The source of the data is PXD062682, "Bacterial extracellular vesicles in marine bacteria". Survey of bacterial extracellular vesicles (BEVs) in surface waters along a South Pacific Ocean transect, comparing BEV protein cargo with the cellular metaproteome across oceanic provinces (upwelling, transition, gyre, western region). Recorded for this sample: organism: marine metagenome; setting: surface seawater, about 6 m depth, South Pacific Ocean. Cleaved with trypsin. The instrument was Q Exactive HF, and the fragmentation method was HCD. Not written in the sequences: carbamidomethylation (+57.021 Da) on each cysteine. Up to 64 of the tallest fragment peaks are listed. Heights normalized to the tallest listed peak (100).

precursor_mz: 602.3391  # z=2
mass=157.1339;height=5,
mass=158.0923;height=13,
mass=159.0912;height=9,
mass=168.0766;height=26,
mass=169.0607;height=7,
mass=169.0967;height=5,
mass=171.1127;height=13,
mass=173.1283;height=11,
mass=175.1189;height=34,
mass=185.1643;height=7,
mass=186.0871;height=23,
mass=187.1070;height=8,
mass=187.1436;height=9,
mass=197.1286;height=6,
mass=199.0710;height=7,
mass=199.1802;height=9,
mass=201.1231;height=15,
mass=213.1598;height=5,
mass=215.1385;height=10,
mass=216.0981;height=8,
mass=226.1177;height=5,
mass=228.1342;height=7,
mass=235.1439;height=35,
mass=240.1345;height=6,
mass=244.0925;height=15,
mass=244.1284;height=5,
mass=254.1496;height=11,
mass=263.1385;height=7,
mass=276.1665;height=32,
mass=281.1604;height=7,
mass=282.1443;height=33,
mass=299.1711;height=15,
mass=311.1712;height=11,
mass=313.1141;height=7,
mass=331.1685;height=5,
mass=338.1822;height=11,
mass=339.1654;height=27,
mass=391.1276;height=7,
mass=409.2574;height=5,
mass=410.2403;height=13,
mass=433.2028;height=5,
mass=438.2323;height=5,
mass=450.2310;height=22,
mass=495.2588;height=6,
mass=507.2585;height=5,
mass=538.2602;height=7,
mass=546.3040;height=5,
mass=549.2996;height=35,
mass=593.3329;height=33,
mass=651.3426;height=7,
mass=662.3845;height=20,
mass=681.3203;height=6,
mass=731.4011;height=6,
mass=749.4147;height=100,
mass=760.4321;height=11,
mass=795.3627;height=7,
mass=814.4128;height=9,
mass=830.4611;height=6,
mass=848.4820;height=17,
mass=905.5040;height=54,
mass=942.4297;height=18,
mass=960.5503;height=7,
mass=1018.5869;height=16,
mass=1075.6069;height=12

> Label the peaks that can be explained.
175.1189 (y1 +R), 450.2310 (y4 +STS), 549.2996 (y5 +V), 662.3845 (y6 +I), 749.4147 (y7 +S), 848.4820 (y8 +V), 905.5040 (y9 +G), 1018.5869 (y10 +L), 1075.6069 (y11 +G), 186.0871 (b2 +QG), 299.1711 (b3 +L), 433.2028 (y4-NH3), 731.4011 (y7-H2O), 168.0766 (b2-H2O), 169.0607 (b2-NH3), 281.1604 (b3-H2O), 282.1443 (b3-NH3), 338.1822 (b4-H2O), 339.1654 (b4-NH3), 438.2323 (b5-NH3), 158.0923 (a2), 593.3329 (precursor-H2O^2+), 169.0967 (VS-H2O internal), 171.1127 (GL internal), 173.1283 (SI-CO internal), 185.1643 (IV-CO internal), 187.1070 (VS internal), 201.1231 (SI internal), 213.1598 (IV internal), 226.1177 (GVS-H2O internal), 228.1342 (GLG internal), 244.1284 (GVS internal)

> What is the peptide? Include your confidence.
QGLGVSIVSTSR - very high